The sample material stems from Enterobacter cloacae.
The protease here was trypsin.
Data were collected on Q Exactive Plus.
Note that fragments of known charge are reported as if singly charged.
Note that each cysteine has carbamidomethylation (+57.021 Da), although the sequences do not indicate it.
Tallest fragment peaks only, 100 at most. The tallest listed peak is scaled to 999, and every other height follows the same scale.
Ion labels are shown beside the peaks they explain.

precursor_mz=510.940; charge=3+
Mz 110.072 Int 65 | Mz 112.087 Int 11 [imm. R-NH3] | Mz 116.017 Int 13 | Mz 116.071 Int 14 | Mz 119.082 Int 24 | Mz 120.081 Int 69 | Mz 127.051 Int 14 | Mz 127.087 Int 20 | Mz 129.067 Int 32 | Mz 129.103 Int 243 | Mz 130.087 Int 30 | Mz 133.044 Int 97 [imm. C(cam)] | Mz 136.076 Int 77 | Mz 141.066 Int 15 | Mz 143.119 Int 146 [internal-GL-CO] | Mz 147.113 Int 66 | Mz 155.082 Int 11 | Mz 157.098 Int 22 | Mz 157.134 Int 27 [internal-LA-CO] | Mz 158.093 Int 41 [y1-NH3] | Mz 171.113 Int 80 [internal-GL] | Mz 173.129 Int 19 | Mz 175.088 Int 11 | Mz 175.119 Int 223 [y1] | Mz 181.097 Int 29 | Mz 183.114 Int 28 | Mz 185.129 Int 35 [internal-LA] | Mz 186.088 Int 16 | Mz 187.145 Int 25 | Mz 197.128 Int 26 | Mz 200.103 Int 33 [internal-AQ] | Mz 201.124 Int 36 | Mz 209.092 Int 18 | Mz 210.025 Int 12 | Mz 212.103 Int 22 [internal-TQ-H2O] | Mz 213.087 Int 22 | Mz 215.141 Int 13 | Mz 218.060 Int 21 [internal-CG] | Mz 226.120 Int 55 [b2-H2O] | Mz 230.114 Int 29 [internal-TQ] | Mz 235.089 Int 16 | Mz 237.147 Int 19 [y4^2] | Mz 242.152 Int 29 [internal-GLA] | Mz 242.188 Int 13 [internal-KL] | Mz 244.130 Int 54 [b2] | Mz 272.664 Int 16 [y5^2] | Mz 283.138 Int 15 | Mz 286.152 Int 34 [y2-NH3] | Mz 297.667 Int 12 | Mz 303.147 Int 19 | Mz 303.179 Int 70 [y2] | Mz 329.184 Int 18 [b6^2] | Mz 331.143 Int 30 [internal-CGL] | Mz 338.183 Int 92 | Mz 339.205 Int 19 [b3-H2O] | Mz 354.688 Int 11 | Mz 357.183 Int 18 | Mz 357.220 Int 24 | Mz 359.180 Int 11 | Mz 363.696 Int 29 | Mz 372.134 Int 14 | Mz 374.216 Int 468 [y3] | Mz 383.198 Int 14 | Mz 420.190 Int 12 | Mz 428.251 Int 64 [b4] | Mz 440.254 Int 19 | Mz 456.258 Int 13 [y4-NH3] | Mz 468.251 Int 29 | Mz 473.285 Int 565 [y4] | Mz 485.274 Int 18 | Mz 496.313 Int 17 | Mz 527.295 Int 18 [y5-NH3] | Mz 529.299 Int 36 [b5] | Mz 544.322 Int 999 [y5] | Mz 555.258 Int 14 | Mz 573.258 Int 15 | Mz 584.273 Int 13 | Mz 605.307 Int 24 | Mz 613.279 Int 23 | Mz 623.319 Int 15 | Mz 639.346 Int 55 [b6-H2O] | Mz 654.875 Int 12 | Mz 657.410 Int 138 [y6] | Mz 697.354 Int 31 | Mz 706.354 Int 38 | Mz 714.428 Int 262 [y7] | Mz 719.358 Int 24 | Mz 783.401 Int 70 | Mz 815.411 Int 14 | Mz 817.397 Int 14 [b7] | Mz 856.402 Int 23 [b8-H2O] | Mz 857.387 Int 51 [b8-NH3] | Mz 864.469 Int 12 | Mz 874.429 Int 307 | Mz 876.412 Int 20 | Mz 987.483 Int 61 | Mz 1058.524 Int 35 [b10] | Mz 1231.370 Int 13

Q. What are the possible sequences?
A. DKLATQCGLAVAQR (98%)

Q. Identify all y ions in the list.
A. y1, y2, y3, y4, y5, y6 and y7.

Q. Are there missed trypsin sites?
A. 1, after K2.

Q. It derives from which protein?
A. Nitrite reductase (NAD(P)H) large subunit (norW_2, A0A144KB95), residues 247 to 260 (shared; other genes: 9).

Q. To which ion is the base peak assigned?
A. m/z 544.322 represents y5, namely the last 5 residues (AVAQR), charge 1+.